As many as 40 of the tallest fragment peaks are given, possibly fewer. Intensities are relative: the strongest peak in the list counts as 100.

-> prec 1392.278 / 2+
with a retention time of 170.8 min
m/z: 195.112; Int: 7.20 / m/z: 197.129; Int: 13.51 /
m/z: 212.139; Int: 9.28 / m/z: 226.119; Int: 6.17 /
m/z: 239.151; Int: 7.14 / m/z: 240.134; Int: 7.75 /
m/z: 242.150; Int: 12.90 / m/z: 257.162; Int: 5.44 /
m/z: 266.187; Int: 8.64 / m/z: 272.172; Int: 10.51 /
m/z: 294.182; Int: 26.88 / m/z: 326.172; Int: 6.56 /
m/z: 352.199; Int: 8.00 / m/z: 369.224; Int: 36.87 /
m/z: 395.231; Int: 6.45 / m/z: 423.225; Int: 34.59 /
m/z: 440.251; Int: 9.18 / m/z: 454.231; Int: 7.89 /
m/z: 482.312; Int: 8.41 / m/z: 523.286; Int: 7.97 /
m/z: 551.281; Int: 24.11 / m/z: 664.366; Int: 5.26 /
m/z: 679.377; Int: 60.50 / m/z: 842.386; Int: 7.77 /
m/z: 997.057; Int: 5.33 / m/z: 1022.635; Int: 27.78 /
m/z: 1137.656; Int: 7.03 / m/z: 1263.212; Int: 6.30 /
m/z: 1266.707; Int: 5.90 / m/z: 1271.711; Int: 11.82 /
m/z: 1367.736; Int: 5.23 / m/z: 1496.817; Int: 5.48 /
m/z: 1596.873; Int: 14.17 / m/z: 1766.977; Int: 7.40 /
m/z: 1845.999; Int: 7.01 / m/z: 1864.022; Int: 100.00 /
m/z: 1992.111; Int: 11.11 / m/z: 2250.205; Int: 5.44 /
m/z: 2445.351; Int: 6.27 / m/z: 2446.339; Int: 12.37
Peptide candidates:
  GALPPVEQKPGLTQTEDILNSILPPR (confidence 99%)
Modified residues: none
Elemental formula: C124H207N33O39
Calculated monoisotopic mass: 2782.5229 Da
Explained intensity: 83%
Bonds covered: 13 of 25
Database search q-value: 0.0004
Residues whose order the peaks leave open: G1-L3, P5-E7, G11-L12, T13-T15, I18-I22, P25-R26
Fragment assignments: 195.112 (internal-PP); 197.129 (internal-PV); 242.150 (b(3)); 257.162 (internal-QK); 272.172 (y(2)); 294.182 (internal-PPV); 326.172 (internal-PVE); 352.199 (y(3)-NH3); 369.224 (y(3)); 423.225 (internal-PPVE); 454.231 (internal-PVEQ); 482.312 (y(4)); 551.281 (internal-PPVEQ); 664.366 (b(7)); 679.377 (internal-PPVEQK); 1022.635 (y(9)); 1137.656 (y(10)); 1266.707 (y(11)); 1271.711 (y(23) 2+); 1596.873 (y(14)); 1766.977 (y(16)); 1845.999 (y(17)-H2O); 1864.022 (y(17)); 1992.111 (y(18)); 2445.351 (y(22)); 2446.339 (y(22) 13C)

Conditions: The sample originates from Chlamydomonas reinhardtii. The study characterises the ciliary glycocalyx of Chlamydomonas reinhardtii, whose main component is the mucin-like glycoprotein FMG1B, using cryo-EM, cryo-ET and proteomics, and compares wild type with fmg1b and fmg1a-fmg1b mutants. The runs deposited here are in-source CID LC-MS/MS analyses of isolated cilia from the wild-type strain, used to identify N-glycosites of FMG1B. Conditions of this sample: strain: M32; genotype: wild type; material: isolated cilia. The proteins underwent trypsin digestion. Mass spectrometer Q Exactive HF, fragmentation HCD.